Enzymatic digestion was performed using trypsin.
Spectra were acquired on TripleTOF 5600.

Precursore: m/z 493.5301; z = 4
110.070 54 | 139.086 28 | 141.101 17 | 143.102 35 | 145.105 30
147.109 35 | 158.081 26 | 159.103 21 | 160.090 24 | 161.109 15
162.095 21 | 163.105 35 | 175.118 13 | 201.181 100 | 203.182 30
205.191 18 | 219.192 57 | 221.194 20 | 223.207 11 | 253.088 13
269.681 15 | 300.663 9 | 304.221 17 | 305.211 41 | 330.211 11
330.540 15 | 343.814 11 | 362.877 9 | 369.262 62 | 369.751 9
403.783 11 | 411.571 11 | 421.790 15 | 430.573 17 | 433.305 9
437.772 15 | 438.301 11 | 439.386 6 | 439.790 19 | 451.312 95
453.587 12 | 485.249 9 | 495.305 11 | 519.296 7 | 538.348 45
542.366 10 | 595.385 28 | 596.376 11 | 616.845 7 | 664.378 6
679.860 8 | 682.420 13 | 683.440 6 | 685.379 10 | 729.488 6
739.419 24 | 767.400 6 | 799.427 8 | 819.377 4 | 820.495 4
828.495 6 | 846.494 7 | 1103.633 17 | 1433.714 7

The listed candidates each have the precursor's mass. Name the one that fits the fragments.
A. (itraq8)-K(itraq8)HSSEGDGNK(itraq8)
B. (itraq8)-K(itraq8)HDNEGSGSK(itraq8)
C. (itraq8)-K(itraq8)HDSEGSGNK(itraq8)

B; (itraq8)-K(itraq8)HDNEGSGSK(itraq8). The counts of b and y ions that match are 2 for A, 11 for B and 4 for C.

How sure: very strong
Identified fragments:
y1	451.312
y2	538.348
y2^2+	269.681
y5	739.419
b1^2+	369.262
b3^2+	495.305
b3^3+	330.540
b4	1103.633
b5^2+	616.845
b5^3+	411.571
b6^3+	430.573
y1-H2O	433.305
b7-H2O^2+	679.860
Imm-H	110.070
cleaved tag	305.211